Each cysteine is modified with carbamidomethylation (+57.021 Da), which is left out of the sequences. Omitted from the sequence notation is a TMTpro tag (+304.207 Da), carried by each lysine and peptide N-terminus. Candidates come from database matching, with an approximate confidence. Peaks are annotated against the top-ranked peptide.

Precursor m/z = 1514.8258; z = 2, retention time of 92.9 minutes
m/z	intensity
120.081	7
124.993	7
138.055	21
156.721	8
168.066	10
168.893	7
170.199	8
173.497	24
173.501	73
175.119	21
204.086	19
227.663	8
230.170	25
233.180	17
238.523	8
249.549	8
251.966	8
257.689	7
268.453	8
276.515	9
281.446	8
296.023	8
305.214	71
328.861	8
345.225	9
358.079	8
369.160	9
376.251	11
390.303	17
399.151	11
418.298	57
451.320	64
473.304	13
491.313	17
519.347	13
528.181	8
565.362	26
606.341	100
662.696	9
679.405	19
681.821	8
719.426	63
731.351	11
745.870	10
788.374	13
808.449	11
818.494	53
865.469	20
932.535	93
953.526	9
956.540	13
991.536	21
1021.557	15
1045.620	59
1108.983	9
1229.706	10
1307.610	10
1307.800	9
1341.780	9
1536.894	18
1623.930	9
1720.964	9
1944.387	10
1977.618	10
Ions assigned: 451.320 -> y1 +K, 565.362 -> y2 +N, 679.405 -> y3 +N, 808.449 -> y4 +E, 865.469 -> y5 +G, 1021.557 -> y7 +GV, 745.870 -> y12++, 491.313 -> b2 +SV, 606.341 -> b3 +D, 719.426 -> b4 +L, 818.494 -> b5 +V, 932.535 -> b6 +N, 1045.620 -> b7 +L, 1229.706 -> b9 +PS, 473.304 -> b2-H2O, 399.151 -> internal PDGE, 305.214 -> intact tag
Best candidate: SVDLVNLPSVPLPDGEAGVGENNK
Confidence: 99%
Formula: C120[13C]14H220N30[15N]4O44; Calculated mass: 3027.6374 Da; Precursor error: -0.1 ppm; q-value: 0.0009

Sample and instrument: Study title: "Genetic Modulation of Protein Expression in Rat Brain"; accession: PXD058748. The sample originates from Rattus norvegicus. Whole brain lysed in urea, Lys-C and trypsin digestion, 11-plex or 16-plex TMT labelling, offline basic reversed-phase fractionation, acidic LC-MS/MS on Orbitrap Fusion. The sample: material: whole brain. Proteins were proteolysed with trypsin. Mass spectrometer Orbitrap Fusion, fragmentation HCD.